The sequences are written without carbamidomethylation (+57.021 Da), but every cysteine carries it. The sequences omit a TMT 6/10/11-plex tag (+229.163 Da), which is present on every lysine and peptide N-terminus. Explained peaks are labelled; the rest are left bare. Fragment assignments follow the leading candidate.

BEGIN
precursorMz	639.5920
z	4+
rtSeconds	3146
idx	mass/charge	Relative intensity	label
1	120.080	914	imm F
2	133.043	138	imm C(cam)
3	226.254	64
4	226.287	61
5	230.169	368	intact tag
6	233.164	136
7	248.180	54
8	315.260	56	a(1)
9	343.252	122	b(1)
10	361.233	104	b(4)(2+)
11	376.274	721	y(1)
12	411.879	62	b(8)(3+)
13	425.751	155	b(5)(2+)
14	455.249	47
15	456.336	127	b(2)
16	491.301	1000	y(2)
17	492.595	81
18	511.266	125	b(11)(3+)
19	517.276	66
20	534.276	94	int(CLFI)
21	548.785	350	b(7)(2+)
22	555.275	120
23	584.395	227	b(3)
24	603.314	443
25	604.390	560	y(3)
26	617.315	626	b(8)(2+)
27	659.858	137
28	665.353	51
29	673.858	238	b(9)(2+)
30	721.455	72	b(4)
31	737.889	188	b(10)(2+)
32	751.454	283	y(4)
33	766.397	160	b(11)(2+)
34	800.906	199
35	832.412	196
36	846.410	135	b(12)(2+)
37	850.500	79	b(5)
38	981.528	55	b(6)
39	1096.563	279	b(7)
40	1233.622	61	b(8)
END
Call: IIQHEMDHLQGCLFIDK (high, 99%)
Mods: only the fixed ones
Theoretical neutral mass: 2554.3442 Da
Precursor error: -2.1 ppm
Intensity explained: 82%
Measured neutral mass: 2554.339 Da
Order not shown by the fragments: none

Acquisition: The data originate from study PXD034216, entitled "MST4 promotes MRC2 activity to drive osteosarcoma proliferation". organism=Homo sapiens. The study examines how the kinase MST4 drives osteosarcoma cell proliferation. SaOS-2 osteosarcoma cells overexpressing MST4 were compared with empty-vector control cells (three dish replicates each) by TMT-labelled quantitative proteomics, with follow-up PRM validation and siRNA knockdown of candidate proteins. The peptides result from digestion with trypsin. For these measurements the instrument was Orbitrap Fusion and fragmentation was done by HCD.